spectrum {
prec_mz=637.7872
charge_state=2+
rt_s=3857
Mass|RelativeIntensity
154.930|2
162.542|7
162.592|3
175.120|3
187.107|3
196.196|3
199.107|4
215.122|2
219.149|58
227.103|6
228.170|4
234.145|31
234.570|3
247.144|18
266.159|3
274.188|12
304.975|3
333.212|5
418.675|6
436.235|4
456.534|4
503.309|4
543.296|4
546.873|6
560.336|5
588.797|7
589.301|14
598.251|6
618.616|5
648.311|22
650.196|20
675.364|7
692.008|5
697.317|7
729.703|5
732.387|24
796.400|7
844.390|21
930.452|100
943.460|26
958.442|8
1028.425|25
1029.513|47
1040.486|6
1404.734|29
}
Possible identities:
* FVS(ph)EGDGGIVKS, probability 50%
* FVS(ph)EGDGGLVKS, probability 50%
Measured neutral mass: 1273.560 Da
Ion assignments, assuming the first: y2 +KS at 234.145, y3 +V at 333.212, y6 +GGI at 560.336, y7 +D at 675.364, y8 +G at 732.387, y10 +S(ph)E at 1028.425, b2 +FV at 247.144, y10-H3PO4 at 930.452, y11-H3PO4 at 1029.513, b9-H3PO4 at 844.390, a2 at 219.149, p-H3PO4²⁺ at 588.797, int VK at 228.170

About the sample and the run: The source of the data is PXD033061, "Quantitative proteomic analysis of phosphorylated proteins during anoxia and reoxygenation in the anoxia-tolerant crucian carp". The sample was taken from Carassius carassius. Sample details: material: brain; extract: phosphopeptides (TiO2 enrichment). Digestion: trypsin. The data come from Q Exactive.